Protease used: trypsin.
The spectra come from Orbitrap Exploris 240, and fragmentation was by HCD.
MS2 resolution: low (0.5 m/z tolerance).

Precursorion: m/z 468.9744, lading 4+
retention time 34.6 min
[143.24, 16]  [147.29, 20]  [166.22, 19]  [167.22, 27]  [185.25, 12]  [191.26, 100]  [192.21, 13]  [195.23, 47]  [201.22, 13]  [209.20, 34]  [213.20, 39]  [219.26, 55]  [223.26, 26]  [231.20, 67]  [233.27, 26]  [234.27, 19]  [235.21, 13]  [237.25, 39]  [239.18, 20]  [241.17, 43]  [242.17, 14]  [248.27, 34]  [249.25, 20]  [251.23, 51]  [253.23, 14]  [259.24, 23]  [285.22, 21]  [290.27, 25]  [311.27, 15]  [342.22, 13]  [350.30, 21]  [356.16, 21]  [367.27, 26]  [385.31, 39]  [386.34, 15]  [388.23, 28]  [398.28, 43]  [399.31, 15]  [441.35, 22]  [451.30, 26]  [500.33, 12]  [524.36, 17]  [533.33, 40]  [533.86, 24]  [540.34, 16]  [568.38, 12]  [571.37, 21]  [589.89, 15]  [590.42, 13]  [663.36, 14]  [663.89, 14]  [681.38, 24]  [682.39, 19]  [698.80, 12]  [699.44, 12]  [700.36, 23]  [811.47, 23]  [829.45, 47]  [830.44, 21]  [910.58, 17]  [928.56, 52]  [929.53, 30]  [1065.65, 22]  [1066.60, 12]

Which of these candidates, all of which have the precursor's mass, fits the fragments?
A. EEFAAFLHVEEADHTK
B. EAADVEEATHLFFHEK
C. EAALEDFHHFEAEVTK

A; EEFAAFLHVEEADHTK. Compare the matched b and y ions: 19 for A, 3 for B and 6 for C.

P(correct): 0.99
Annotated peaks:
ion	m/z
a2	231.20
y8	928.56
y7	829.45
b2-18	241.17
y9^2	533.33
y3	385.31
y2	248.27
y8 M+1	929.53
y3-18	367.27
b2	259.24
y7-18	811.47
y6	700.36
y9	1065.65
y7 M+1	830.44
y9^3	356.16
y5	571.37
y1	147.29
y10^2	589.89
y11^2	663.36
y4	500.33
y12^2	698.80
y9 M+1	1066.60